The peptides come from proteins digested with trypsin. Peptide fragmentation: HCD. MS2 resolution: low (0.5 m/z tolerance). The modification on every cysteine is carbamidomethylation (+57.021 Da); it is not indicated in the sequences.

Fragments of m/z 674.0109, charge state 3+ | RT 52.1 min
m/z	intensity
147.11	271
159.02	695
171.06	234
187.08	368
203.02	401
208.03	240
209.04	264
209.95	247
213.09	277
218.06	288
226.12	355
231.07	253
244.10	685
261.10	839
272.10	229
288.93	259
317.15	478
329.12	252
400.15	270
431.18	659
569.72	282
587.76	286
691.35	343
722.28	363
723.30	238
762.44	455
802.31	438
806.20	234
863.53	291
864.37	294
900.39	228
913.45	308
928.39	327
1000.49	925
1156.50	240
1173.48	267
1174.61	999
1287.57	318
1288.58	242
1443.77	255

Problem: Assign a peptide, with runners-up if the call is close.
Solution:
1) VSTECGVISSHTAFIAVNK | very high

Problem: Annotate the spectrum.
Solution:
* 147.11 = y1
* 261.10 = y2
* 431.18 = y4
* 691.35 = y6
* 762.44 = y7
* 863.53 = y8
* 1000.49 = y9
* 1174.61 = y11
* 587.76 = y11++
* 1287.57 = y12
* 1443.77 = y14
* 722.28 = y14++
* 802.31 = y15++
* 187.08 = b2
* 209.04 = b4++
* 244.10 = y2-NH3
* 400.15 = b4-NH3
* 928.39 = b18-H2O++
* 159.02 = a2
* 1288.58 = y12 isotope